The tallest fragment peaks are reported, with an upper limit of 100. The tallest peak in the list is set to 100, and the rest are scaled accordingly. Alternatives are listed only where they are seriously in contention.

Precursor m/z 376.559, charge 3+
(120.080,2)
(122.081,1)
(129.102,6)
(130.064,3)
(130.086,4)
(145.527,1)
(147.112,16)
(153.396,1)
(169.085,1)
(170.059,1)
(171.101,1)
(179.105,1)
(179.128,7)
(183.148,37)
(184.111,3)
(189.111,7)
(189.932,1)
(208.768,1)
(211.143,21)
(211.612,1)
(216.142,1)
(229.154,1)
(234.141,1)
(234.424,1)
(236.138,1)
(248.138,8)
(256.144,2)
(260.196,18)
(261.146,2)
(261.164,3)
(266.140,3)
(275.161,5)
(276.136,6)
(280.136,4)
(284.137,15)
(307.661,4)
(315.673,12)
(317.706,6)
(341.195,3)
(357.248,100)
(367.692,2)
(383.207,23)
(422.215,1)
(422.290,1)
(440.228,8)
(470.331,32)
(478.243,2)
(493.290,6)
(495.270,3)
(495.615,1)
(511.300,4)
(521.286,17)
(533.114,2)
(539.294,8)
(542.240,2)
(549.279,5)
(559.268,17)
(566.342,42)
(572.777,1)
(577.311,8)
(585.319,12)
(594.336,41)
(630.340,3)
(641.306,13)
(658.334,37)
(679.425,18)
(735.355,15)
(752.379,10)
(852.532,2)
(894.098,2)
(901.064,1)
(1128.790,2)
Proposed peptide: M(ox)KPWVIPIK [secure, 99%]
Chemical formula: C55H90N12O11S
Theoretical neutral mass: 1126.6573 Da
Matched intensity: 64%
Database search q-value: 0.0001
Interpreted peaks:
  129.102 y(1)-H2O
  130.086 y(1)-NH3
  147.112 y(1)
  179.128 y(3)^2
  183.148 int IP-CO
  211.143 int IP
  248.138 a(2)
  256.144 int PW-CO
  260.196 y(2)
  276.136 b(2)
  280.136 b(4)^2
  284.137 int PW
  357.248 y(3)
  383.207 int PWV
  470.331 y(4)
  495.270 b(4)-CH4SO
  511.300 int KPWV
  542.240 b(4)-NH3
  559.268 b(4)
  594.336 b(5)-CH4SO
  630.340 a(5)
  641.306 b(5)-NH3
  658.334 b(5)
  852.532 y(7)

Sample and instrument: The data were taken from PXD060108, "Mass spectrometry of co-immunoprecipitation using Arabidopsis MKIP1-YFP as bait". The sample derives from Arabidopsis thaliana. Sample conditions: strain: Col-0; extract: anti-YFP co-immunoprecipitate. The proteins had been digested by trypsin. Instrument of acquisition: Q Exactive. The software merged each recognised isotope cluster into one peak at charge 1.